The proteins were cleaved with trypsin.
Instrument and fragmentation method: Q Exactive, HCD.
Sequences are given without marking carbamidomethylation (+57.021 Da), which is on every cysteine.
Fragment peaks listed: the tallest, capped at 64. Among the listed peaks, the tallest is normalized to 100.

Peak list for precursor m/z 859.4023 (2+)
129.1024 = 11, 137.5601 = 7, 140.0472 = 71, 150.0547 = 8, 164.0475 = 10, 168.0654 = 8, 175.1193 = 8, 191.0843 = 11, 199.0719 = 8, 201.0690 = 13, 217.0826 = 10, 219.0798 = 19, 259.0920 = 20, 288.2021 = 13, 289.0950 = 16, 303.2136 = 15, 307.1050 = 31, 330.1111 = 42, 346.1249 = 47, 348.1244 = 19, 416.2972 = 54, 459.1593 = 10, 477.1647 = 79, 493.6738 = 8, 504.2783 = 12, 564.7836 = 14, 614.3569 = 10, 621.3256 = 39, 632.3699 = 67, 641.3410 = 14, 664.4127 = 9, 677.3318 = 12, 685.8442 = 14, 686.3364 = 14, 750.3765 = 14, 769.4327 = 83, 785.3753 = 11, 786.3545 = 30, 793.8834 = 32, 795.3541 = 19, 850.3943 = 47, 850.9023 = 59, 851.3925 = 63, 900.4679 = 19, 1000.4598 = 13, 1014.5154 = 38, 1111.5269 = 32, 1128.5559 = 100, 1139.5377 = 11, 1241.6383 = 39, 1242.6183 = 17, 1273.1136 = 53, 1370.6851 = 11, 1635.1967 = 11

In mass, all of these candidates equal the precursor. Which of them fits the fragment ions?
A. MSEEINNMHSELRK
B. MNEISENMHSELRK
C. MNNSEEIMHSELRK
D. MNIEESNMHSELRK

A
Matched ions (b and y): 18 for A, 8 for B, 7 for C and 8 for D.

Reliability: 0.99
Peaks accounted for:
| m/z | ion |
|---|---|
| 303.2136 | y2 |
| 416.2972 | y3 |
| 632.3699 | y5 |
| 769.4327 | y6 |
| 900.4679 | y7 |
| 1014.5154 | y8 |
| 1128.5559 | y9 |
| 564.7836 | y9^2+ |
| 1241.6383 | y10 |
| 621.3256 | y10^2+ |
| 1370.6851 | y11 |
| 685.8442 | y11^2+ |
| 750.3765 | y12^2+ |
| 793.8834 | y13^2+ |
| 219.0798 | b2 |
| 348.1244 | b3 |
| 477.1647 | b4 |
| 786.3545 | b13^2+ |
| 129.1024 | y1-H2O |
| 614.3569 | y5-H2O |
| 1111.5269 | y9-NH3 |
| 677.3318 | y11-NH3^2+ |
| 785.3753 | y13-NH3^2+ |
| 201.0690 | b2-H2O |
| 330.1111 | b3-H2O |
| 459.1593 | b4-H2O |
| 191.0843 | a2 |
| 850.3943 | precursor-H2O^2+ |
| 199.0719 | int. SE-H2O |
| 217.0826 | int. SE |
| 259.0920 | int. EE |
| 346.1249 | int. SEE |
| 850.9023 | precursor-H2O^2+ isotope |